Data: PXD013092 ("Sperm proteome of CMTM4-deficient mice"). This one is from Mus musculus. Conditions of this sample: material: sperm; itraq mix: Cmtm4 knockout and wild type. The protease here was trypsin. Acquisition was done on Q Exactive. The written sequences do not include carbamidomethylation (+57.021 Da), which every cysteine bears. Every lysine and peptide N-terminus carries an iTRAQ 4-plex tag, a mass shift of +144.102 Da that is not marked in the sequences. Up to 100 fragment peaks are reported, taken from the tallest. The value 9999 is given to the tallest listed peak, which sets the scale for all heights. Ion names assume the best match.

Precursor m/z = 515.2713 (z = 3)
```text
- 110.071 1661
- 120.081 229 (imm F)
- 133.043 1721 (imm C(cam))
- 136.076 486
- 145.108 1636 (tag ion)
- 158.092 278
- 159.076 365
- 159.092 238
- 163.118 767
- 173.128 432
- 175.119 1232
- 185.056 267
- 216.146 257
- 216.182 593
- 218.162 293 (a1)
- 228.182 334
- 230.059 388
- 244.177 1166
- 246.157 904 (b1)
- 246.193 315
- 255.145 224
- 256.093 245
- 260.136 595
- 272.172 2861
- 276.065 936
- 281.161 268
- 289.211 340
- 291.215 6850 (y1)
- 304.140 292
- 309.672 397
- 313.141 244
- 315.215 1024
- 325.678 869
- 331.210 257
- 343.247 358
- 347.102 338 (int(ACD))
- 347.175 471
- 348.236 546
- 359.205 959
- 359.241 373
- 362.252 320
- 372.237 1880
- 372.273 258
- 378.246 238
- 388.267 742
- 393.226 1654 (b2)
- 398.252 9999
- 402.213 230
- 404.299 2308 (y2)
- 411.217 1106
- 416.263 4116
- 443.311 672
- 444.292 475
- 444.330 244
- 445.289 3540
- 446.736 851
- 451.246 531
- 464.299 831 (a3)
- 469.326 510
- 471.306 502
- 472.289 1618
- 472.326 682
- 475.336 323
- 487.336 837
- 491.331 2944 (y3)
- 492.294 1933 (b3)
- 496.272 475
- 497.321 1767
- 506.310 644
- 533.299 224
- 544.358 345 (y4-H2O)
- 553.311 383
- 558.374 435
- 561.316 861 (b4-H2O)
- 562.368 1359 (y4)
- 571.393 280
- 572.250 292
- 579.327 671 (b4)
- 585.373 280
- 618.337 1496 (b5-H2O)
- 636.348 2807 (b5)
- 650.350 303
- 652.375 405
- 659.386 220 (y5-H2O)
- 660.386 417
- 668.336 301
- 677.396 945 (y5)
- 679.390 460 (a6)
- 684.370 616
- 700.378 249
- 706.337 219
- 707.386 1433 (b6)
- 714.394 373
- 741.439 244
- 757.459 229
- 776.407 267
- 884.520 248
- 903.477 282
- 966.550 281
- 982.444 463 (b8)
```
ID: TFVSGACDASIK
ID confidence: 99%
Chemical formula: C61[13C]6H110N16[15N]2O21S
Theoretical neutral mass: 1542.7956 Da
Precursor error: -2.3 ppm
Backbone bonds with an ion: 11 of 11
Protein: Guanine nucleotide-binding protein G(I)/G(S)/G(T) subunit beta-2 (Gnb2, P62880)
Residues: 198-209
Measured neutral mass: 1542.792 Da
Residues the ladder does not order: none